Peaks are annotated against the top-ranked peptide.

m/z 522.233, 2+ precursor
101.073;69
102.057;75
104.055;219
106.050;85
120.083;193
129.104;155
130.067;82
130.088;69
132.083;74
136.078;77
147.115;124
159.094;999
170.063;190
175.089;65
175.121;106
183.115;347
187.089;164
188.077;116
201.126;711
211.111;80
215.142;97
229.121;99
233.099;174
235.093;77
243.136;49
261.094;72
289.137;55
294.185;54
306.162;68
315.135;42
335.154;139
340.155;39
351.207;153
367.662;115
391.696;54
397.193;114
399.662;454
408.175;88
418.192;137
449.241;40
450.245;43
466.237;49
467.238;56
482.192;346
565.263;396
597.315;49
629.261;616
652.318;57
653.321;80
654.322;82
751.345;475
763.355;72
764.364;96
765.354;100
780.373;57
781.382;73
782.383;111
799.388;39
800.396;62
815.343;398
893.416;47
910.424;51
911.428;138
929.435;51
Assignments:
175.12,y1 +R
335.15,y2 +C[Carbamidomethyl]
482.19,y3 +M[Oxidation]
629.26,y4 +F
315.14,y4^2
815.34,y5 +W
408.18,y5^2
229.12,b2 +EV
418.19,y3-64
565.26,y4-64
751.35,y5-64
399.66,y5-17^2
211.11,b2-18
397.19,b3-18
102.06,a1
201.13,a2
104.06,immonium M
120.08,immonium F
159.09,immonium W
Assignment: EVWFM[Oxidation]C[Carbamidomethyl]R (high)
Chemical formula: C46H66N12O12S2
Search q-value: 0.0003
Measured neutral mass: 1042.451 Da

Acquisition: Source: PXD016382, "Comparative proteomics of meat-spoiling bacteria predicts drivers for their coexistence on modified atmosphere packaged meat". Sample details: material: bacterial cells; medium: meat simulation medium; time: exponential growth phase. The peptides result from digestion with trypsin. Acquired on Q Exactive HF-X with HCD.